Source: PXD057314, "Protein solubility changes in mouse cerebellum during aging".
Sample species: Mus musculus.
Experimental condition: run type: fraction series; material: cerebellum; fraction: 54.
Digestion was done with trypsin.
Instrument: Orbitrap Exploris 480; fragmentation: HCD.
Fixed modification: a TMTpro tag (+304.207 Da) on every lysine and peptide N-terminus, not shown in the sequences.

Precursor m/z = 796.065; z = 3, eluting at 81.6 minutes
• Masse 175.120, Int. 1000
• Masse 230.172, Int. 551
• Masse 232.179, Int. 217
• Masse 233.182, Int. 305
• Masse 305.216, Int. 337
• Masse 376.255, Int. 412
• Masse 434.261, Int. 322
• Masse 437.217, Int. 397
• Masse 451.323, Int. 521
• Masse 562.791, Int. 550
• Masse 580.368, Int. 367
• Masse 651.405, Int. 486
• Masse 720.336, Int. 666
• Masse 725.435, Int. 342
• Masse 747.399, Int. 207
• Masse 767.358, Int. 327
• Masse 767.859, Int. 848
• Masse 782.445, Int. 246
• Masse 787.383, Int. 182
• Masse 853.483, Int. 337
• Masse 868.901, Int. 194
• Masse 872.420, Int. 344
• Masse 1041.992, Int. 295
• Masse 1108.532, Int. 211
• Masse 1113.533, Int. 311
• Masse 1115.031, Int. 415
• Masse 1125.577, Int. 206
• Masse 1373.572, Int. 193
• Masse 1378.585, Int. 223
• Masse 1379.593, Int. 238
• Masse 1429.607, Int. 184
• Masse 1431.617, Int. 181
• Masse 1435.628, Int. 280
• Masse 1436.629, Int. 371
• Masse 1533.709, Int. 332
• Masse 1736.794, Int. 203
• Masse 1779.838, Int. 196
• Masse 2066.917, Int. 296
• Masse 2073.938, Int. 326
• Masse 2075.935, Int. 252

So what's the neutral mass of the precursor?
2385.173 Da = 3 × (m/z − 1.00728).

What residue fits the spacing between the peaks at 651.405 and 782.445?
The gap equals 131.040 and corresponds to methionine (M), which has a residue mass of 131.040.

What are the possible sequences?
EYQRQDYMDAMAEK
Posterior probability: 99%

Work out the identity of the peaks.
562.791 is b6^2, 451.323 is y1, 651.405 is y3, 580.368 is y2, 305.216 is whole tag, 853.483 is y5, 1533.709 is b9, 767.358 is b9^2, 434.261 is b1, 782.445 is y4

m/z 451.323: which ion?
At m/z 451.323 the ion is y1, which denotes the last residue (K), charge 1+.

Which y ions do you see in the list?
y1, y2, y3, y4 and y5.

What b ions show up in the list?
b1, b6 and b9.